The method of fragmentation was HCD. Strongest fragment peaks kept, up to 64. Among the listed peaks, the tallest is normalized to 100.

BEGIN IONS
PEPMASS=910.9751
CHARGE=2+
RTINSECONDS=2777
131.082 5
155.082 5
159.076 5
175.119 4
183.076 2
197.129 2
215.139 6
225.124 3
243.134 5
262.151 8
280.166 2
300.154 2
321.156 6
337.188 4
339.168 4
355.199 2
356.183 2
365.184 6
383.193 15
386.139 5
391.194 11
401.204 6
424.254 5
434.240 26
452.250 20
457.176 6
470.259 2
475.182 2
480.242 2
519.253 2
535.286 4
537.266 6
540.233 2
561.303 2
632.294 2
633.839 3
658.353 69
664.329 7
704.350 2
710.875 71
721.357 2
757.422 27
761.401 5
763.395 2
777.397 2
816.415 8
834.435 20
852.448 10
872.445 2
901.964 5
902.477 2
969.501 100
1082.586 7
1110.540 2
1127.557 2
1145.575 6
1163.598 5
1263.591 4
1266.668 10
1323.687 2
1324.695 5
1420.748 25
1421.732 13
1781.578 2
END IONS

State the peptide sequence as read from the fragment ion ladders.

Precursor neutral mass is 1819.936 Da (m/z 910.9751, charge state 2+).

y series, C-terminal end first, starting from the mass of water plus a proton (19.018):
y1 175.119: +156.101 = R
y2 262.151: +87.032 = S
y3 391.194: +129.043 = E
y5 561.303: +170.109 = possibly A + V, or G + L/I (order not shown)
y6 658.353: +97.050 = P
y7 757.422: +99.069 = V
y8 872.445: +115.023 = D
y9 969.501: +97.056 = P
y10 1082.586: +113.085 = L/I
y12 1266.668: +184.082 = possibly P + S (order not shown)
y13 1323.687: +57.019 = G
y14 1420.748: +97.061 = P
The last y ion falls 400.19 short of MH+, which corresponds to a gap that this step does not resolve

b ladder as read from the N-terminus, with a proton (1.007) as the base:
b2 243.134: +242.127 = possibly E + L/I, or K + N (order not shown)
b3 300.154: +57.020 = G
b4 401.204: +101.050 = T
b(n) 852.448: +451.244 = a gap that this step does not resolve
b(n) 1163.598: +311.150 = a gap that this step does not resolve

Result: {242.127}GTPG{184.082}LPDVP{170.109}ESR, incomplete where a mass is shown. L = Leu or Ile.

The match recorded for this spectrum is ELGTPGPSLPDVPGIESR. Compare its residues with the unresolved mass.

EL weighs 242.127, for the gap of 242.127.
PS weighs 184.085, for the gap of 184.082.
GI weighs 170.106, for the gap of 170.109.
Whole peptide: calculated 1819.932 Da, measured 1819.936.

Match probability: 99%
Labelled peaks: 131.082 = internal GT-CO; 155.082 = internal PG; 159.076 = internal GT; 175.119 = y1; 197.129 = internal VP; 215.139 = a2; 225.124 = b2-H2O; 243.134 = b2; 262.151 = y2; 300.154 = b3; 339.168 = internal PGPS; 355.199 = internal GPSL; 383.193 = b4-H2O; 391.194 = y3; 401.204 = b4; 452.250 = internal PGPSL; 480.242 = b5-H2O; 537.266 = b6-H2O; 561.303 = y5; 633.839 = y12²⁺; 658.353 = y6; 710.875 = y14²⁺; 721.357 = b8-H2O; 757.422 = y7; 761.401 = y15²⁺; 834.435 = b9-H2O; 852.448 = b9; 872.445 = y8; 901.964 = parent-H2O²⁺; 969.501 = y9; 1082.586 = y10; 1145.575 = b12-H2O; 1163.598 = b12; 1266.668 = y12; 1323.687 = y13; 1420.748 = y14